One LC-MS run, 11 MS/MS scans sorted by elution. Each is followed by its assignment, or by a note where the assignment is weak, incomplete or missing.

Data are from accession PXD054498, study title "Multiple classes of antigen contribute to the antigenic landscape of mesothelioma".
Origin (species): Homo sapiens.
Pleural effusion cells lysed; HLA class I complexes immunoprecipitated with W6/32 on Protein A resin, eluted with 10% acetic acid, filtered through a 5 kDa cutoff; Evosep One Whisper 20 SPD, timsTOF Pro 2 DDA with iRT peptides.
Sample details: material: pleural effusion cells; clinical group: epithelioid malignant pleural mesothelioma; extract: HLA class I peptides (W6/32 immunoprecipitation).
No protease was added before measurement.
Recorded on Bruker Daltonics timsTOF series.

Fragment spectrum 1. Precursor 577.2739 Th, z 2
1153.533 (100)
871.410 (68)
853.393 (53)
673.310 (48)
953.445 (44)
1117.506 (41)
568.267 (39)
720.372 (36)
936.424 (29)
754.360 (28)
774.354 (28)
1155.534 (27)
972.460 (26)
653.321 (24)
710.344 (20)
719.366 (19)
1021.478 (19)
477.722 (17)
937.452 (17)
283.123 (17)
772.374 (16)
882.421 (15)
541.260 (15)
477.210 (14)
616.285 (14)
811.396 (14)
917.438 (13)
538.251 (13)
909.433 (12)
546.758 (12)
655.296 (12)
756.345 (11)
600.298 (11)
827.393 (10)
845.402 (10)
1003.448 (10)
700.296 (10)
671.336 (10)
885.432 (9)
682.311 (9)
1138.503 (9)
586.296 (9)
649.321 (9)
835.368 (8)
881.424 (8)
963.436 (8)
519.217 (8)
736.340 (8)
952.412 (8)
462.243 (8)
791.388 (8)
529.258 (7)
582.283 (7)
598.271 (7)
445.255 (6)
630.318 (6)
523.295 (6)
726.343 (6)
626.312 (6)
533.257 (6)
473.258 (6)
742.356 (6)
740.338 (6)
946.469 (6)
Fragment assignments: y2 = 283.123, y5 = 538.251, y8 = 882.421, y9 = 953.445, y9²⁺ = 477.210, b5 = 529.258, b6 = 616.285, b7 = 673.310, b9 = 871.410, b10 = 972.460, y9-NH3 = 936.424, y10-NH3²⁺ = 533.257, b6-H2O = 598.271, b7-H2O = 655.296, b9-H2O = 853.393, b10-H2O²⁺ = 477.722, precursor-H2O²⁺ = 568.267, precursor = 1153.533
Proposed sequence: AEAKESGPTTY [strong]
Monoisotopic mass: 1152.5299 Da; Observed mass: 1152.533 Da

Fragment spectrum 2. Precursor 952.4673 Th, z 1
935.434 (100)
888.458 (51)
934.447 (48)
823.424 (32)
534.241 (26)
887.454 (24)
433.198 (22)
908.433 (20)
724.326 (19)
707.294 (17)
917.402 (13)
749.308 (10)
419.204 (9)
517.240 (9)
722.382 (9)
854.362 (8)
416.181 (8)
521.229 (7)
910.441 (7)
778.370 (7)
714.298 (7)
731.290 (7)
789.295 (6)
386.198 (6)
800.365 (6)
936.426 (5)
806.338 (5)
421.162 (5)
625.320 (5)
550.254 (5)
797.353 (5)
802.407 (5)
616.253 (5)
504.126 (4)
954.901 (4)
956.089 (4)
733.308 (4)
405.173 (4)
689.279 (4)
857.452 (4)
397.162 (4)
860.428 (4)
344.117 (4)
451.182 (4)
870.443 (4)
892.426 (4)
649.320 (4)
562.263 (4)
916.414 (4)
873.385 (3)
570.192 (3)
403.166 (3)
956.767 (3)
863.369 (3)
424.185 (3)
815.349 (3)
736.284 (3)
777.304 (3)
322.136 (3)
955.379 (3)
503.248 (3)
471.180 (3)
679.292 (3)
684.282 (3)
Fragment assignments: y6 = 722.382, y7 = 823.424, b4 = 451.182, b5 = 550.254, b6 = 649.320, b7 = 778.370, precursor-H2O = 934.447, precursor-NH3 = 935.434, TGY internal = 322.136, precursor-NH3 M+1 = 936.426
Proposed sequence: ETGYVVER [strong]
Monoisotopic mass: 951.4662 Da; Species: Homo sapiens; Observed mass: 951.460 Da

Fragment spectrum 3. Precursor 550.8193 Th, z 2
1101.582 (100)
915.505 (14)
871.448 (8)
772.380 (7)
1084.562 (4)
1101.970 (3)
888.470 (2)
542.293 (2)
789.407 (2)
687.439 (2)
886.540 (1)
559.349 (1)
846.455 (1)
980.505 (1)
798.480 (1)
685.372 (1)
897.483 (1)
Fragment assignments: y4 = 559.349, y5 = 687.439, y7 = 886.540, b5 = 542.293, y6-NH3 = 798.480
Proposed sequence: ITAQQILKW [strong]; or KGLDGAKKAVGG [very weak]
Different peptides fit this precursor.
Monoisotopic mass: 1099.6390 Da; Species: Homo sapiens; Observed mass: 1099.624 Da

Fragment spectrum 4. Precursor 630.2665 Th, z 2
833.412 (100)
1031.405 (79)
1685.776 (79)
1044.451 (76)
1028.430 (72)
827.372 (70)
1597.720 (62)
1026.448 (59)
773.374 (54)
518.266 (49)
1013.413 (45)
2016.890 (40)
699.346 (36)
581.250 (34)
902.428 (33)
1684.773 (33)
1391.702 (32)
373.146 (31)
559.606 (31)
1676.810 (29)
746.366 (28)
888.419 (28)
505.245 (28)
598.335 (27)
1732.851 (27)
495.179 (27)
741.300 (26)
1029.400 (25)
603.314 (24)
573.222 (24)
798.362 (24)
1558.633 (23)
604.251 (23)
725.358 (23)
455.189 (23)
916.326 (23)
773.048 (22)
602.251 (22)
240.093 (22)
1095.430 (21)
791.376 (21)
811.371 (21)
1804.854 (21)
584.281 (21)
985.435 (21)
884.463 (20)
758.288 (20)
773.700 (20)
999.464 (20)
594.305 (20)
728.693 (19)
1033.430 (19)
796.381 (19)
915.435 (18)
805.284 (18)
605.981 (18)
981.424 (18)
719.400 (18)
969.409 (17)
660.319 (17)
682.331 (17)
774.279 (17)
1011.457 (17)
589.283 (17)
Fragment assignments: -
Proposed sequence: unassigned
Observed mass: 1258.518 Da

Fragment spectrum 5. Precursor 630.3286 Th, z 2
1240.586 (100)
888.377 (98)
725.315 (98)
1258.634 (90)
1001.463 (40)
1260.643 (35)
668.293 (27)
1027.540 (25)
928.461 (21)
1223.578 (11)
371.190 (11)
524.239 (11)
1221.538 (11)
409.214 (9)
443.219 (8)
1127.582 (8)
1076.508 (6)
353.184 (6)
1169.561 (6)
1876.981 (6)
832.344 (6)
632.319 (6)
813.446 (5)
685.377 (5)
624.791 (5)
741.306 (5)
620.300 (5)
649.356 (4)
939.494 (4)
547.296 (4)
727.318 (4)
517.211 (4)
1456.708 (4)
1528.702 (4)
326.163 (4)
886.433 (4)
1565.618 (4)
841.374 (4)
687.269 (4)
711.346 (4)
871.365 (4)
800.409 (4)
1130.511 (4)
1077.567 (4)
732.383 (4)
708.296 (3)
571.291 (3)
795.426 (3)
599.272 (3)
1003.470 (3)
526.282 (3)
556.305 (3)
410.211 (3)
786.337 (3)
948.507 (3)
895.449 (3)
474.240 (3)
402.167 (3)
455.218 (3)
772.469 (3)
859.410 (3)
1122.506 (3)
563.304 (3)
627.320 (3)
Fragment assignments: -
Proposed sequence: unknown
Observed mass: 1258.643 Da
Some peaks fit a peptide that may have been co-isolated: QEIYGGSDSRF (2+, m/z 629.78): b3 = 371.190, y3 = 409.214, y4 = 524.239, y6 = 668.293, y7 = 725.315, y8 = 888.377, y9 = 1001.463, y10 = 1130.511

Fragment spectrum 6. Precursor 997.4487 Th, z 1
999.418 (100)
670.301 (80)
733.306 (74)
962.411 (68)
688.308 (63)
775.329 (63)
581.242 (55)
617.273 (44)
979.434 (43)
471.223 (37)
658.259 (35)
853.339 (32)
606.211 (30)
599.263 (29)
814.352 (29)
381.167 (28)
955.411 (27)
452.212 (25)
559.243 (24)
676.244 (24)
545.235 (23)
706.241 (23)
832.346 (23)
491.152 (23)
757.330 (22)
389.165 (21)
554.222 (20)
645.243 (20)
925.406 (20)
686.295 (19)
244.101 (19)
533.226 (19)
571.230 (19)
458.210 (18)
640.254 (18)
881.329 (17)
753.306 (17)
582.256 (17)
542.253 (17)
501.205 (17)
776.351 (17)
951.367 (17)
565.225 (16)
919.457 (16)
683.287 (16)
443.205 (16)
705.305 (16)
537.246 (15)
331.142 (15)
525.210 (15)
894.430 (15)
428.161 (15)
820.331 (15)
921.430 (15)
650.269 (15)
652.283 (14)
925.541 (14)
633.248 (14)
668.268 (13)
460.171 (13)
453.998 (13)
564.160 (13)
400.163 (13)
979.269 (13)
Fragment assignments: y4 = 381.167, y6 = 581.242, y7 = 668.268, b8 = 775.329, b9 = 832.346, y7-H2O = 650.269
Proposed sequence: ETVSAEASGF [moderate]; or NGSRMAASGF [very weak]
Different peptides fit this precursor.
Observed mass: 996.441 Da

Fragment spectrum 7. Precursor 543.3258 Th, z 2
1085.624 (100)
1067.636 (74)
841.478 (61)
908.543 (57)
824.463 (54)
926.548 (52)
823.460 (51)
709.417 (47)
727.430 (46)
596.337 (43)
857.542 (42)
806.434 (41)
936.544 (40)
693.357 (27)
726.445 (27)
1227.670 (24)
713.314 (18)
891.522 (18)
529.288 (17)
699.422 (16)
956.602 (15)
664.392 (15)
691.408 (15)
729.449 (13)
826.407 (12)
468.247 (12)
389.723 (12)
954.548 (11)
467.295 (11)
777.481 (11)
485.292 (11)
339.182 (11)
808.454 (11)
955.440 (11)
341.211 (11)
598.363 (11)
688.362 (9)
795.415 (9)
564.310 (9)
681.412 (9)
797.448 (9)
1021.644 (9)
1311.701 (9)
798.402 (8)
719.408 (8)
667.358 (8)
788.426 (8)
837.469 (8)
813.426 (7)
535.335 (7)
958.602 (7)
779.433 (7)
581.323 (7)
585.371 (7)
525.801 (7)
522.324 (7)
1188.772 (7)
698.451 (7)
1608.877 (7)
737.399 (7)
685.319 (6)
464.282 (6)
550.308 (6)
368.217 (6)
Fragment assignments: y6 = 729.449, y7 = 857.542, y8 = 956.602, b4 = 485.292, b6 = 727.430, b7 = 841.478, b8 = 954.548, y3-H2O = 341.211, b4-H2O = 467.295, b5-H2O = 596.337, b6-H2O = 709.417, b7-H2O = 823.460, b7-NH3 = 824.463, b8-H2O = 936.544, a8 = 926.548
Proposed sequence: EVKKELNIL [very strong]
Monoisotopic mass: 1084.6492 Da; Species: Homo sapiens; Observed mass: 1084.637 Da

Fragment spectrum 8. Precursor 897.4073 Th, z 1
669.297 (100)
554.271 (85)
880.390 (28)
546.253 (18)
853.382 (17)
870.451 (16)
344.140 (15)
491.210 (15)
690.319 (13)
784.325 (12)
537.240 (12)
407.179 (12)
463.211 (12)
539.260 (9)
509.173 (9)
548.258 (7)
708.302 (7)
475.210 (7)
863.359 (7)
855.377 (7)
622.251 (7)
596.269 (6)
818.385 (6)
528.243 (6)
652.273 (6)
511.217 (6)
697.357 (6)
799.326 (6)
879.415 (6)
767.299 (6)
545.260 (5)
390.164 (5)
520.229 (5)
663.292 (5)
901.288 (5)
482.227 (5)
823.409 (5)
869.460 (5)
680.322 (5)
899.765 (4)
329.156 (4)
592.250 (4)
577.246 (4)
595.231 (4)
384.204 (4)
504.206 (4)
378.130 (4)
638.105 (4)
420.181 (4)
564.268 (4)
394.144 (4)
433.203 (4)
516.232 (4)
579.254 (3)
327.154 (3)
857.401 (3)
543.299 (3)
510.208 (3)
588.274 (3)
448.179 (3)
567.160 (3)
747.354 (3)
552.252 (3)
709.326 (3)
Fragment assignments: y4 = 554.271, y5 = 669.297, y6 = 784.325, b3 = 344.140, b4 = 491.210, b5 = 622.251, y4-NH3 = 537.240, y5-NH3 = 652.273, y6-NH3 = 767.299, a4 = 463.211, DDF internal = 378.130, DFM internal = 394.144, DDFM internal = 509.173
Proposed sequence: IDDFMTR [strong]
Monoisotopic mass: 896.4062 Da; Observed mass: 896.400 Da

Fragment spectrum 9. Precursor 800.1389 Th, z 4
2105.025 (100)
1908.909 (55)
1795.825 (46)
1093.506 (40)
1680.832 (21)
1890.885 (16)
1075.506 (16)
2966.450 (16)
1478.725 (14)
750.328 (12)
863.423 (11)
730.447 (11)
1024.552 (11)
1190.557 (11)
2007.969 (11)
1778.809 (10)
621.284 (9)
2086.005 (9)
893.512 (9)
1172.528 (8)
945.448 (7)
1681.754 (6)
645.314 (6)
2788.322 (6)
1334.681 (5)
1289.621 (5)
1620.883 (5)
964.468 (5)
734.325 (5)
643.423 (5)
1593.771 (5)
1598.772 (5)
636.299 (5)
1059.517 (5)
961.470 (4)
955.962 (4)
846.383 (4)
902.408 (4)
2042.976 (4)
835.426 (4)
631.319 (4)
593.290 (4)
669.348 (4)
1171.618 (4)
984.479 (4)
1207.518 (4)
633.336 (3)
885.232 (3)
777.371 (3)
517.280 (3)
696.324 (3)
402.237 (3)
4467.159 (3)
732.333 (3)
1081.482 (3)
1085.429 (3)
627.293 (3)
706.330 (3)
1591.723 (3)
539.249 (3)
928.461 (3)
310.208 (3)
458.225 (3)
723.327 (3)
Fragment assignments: -
Proposed sequence: none found
Observed mass: 3196.526 Da

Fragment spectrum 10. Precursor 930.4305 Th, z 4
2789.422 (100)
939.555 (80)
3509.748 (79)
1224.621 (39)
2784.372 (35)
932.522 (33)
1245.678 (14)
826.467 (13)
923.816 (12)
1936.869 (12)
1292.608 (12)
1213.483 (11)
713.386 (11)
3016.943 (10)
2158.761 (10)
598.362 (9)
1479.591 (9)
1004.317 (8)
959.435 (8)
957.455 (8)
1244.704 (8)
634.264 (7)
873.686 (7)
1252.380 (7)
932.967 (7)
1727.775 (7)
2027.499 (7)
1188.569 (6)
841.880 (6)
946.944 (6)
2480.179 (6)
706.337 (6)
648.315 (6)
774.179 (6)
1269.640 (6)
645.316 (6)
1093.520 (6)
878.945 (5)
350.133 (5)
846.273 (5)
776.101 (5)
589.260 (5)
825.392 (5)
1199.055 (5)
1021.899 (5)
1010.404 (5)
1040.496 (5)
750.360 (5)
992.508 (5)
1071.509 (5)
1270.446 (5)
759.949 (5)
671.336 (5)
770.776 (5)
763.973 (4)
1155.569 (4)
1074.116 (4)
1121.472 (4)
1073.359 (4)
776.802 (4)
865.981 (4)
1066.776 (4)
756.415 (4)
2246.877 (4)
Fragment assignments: -
Proposed sequence: unassigned
Observed mass: 3717.693 Da

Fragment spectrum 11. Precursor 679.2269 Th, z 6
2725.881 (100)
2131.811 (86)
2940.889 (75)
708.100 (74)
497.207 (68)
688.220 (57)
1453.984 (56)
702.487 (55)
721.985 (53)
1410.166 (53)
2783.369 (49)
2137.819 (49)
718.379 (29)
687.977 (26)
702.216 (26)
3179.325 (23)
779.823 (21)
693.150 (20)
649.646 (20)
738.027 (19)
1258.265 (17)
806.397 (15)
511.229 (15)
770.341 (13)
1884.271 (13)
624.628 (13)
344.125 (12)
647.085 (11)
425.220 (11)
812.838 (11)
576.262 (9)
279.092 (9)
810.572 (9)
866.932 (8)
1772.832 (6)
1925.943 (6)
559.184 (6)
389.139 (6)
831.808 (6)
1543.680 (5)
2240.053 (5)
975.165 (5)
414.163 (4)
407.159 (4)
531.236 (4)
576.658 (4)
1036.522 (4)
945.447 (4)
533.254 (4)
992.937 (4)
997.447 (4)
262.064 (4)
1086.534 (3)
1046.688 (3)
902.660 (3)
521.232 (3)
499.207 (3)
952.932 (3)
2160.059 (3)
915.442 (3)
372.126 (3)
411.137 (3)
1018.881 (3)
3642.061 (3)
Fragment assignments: -
Proposed sequence: no peptide assigned
Observed mass: 4069.318 Da